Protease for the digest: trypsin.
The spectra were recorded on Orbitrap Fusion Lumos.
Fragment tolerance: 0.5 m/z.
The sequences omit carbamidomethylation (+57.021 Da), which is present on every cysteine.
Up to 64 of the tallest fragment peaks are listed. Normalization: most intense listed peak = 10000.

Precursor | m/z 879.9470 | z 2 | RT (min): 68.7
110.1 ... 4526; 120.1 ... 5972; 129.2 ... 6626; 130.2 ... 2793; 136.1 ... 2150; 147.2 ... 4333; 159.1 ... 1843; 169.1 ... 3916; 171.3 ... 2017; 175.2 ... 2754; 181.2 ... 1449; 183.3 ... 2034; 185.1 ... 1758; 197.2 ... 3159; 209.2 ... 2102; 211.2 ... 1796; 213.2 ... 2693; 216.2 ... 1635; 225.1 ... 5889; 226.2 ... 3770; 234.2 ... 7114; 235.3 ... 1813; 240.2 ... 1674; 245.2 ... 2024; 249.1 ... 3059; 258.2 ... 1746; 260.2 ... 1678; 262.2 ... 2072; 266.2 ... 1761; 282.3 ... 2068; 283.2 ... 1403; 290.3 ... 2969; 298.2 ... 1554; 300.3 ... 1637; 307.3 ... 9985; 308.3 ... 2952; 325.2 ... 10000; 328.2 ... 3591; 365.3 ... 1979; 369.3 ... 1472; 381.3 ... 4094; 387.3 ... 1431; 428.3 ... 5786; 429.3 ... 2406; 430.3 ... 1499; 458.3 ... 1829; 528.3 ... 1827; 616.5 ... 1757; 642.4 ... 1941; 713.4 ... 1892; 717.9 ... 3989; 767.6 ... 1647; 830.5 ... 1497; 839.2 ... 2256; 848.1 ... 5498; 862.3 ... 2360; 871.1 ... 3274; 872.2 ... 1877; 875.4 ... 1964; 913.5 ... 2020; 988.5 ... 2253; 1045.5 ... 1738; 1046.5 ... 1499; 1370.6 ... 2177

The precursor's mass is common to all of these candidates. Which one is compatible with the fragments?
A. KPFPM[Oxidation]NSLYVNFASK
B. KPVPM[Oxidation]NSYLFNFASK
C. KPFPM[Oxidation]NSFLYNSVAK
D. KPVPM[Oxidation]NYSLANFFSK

Candidate D.

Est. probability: 0.99
Interpreted peaks: Imm-F = 120.1, y1-H2O = 129.2, Imm-Y = 136.1, y1 = 147.2, b2-NH3 = 209.2, y2-H2O = 216.2, y2 = 234.2, b3-H2O = 307.3, b3 = 325.2, y3 = 381.3, y4 = 528.3, b11^2 = 616.5, y5 = 642.4, y6 = 713.4, y12^2 = 717.9, y13^2 = 767.6, precursor-H2O^2 = 871.1, y8 = 913.5